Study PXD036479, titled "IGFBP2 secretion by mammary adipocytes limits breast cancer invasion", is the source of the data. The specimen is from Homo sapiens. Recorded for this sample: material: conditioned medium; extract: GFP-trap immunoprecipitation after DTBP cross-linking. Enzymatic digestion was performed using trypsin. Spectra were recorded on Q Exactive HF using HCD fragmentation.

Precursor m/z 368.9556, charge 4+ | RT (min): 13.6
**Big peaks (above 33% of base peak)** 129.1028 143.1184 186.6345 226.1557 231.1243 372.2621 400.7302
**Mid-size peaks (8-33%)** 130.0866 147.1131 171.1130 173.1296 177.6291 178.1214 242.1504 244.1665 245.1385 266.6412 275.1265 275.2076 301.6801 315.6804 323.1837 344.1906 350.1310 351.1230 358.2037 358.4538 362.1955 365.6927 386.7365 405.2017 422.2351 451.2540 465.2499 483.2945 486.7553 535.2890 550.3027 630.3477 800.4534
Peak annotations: y1-H2O 129.10, y1-NH3 130.09, internal LG-CO 143.12, y1 147.11, internal LG 171.11, y3-NH3++ 178.12, y3++ 186.63, internal PK 226.16, y4-H2O++ 242.15, internal HH 275.13, y2 275.21, y5++ 315.68, internal GKH 323.18, b7++ 365.69, y3 372.26, y7++ 400.73, b4-H2O 405.20, b8++ 422.24, y4-H2O 483.29, b9++ 486.76, y5 630.35, y7 800.45
Candidates:
1. [+43.0058]-GGKHHLGLEEPKK (75%)
Precursor neutral mass: 1471.793 Da